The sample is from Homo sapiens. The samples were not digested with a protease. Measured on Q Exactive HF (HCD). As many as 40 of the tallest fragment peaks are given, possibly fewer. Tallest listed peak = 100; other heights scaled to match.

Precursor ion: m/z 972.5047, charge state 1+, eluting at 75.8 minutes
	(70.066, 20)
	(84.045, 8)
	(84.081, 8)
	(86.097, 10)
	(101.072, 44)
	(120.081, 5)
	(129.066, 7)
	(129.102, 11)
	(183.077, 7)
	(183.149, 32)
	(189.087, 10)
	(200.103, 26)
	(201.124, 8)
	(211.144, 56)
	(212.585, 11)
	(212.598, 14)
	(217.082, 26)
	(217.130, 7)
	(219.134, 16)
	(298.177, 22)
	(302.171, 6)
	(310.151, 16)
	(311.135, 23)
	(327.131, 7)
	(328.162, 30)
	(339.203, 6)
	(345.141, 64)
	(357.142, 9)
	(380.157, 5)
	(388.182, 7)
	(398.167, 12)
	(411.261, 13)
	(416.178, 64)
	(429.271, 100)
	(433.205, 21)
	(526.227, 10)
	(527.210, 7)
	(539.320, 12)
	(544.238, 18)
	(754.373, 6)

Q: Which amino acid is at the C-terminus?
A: Leucine or isoleucine, symbol L/I.

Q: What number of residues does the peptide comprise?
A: Its length is 9 residues.

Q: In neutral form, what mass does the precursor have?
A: That works out to 971.497 Da: (m/z − 1.00728) × 1.

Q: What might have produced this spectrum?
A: SEQAQPLSL
Confidence: 99%
Lower-ranked matches: -

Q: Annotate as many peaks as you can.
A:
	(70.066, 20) immonium P
	(84.045, 8) immonium E-H2O
	(84.081, 8) ?
	(86.097, 10) immonium L/I
	(101.072, 44) immonium Q
	(120.081, 5) ?
	(129.066, 7) ?
	(129.102, 11) ?
	(183.077, 7) ?
	(183.149, 32) PL-CO internal
	(189.087, 10) a2
	(200.103, 26) QA internal
	(201.124, 8) y2-H2O
	(211.144, 56) PL internal
	(212.585, 11) ?
	(212.598, 14) ?
	(217.082, 26) b2
	(217.130, 7) ?
	(219.134, 16) y2
	(298.177, 22) PLS internal
	(302.171, 6) ?
	(310.151, 16) ?
	(311.135, 23) ?
	(327.131, 7) ?
	(328.162, 30) QAQ internal
	(339.203, 6) QPL internal
	(345.141, 64) b3
	(357.142, 9) ?
	(380.157, 5) ?
	(388.182, 7) a4
	(398.167, 12) b4-H2O
	(411.261, 13) y4-H2O
	(416.178, 64) b4
	(429.271, 100) y4
	(433.205, 21) ?
	(526.227, 10) b5-H2O
	(527.210, 7) b5-NH3
	(539.320, 12) y5-H2O
	(544.238, 18) b5
	(754.373, 6) b7

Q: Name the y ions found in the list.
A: y2 and y4.

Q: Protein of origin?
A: Transcription factor 7-like 1 (TCF7L1, Q9HCS4), residues 497 to 505.

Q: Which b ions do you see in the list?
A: b2, b3, b4, b5 and b7.

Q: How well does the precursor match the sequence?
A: The theoretical m/z is 972.4997, which gives an error of +5.2 ppm.